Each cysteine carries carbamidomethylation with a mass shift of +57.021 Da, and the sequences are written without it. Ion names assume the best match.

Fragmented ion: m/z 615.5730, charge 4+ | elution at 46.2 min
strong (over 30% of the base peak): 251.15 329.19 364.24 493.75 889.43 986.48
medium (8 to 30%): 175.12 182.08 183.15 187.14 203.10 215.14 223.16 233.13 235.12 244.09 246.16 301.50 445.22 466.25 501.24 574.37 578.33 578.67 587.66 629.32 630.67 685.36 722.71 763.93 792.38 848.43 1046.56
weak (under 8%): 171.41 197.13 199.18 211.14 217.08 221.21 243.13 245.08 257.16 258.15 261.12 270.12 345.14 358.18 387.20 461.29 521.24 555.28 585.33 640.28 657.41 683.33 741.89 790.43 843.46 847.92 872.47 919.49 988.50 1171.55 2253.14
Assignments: 175.12 = y1; 183.15 = internal IP-CO; 187.14 = internal IT-CO; 197.13 = internal IT-H2O; 211.14 = internal IP; 215.14 = internal IT; 217.08 = internal TD; 223.16 = a2; 233.13 = internal PY-CO; 235.12 = internal HP; 243.13 = internal LE; 244.09 = internal DQ; 251.15 = b2; 261.12 = internal PY; 329.19 = y3; 345.14 = internal TDQ; 358.18 = internal PPY; 364.24 = b3; 445.22 = y7++; 461.29 = b4; 466.25 = y4; 493.75 = y8++; 521.24 = internal PPYY; 555.28 = internal PITDQ; 574.37 = b5; 629.32 = y5; 657.41 = b6-H2O; 683.33 = internal PITDQQ; 792.38 = y6; 889.43 = y7; 986.48 = y8; 988.50 = b18-H2O++; 1046.56 = b9; 1171.55 = y11
ID: LHIPITDQQLEGGAPPYYHPGR
Certainty: 0.90
Alternative assignments: nothing close
PTMs: none | Formula: C112H167N31O32 | Intensity explained: 68% | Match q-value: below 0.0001 | Order taken from the database: L1-H2, T6-Q9, L10-E11, G12-A14, P20-G21

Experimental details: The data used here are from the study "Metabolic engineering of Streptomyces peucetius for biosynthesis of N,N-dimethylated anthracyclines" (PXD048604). Organism of origin: Streptomyces peucetius subsp. caesius. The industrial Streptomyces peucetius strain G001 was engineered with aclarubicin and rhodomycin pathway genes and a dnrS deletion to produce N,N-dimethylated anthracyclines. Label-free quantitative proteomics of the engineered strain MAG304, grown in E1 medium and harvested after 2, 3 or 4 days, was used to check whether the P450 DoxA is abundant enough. Digestion enzyme: trypsin. Instrument and fragmentation method: Q Exactive HF, HCD.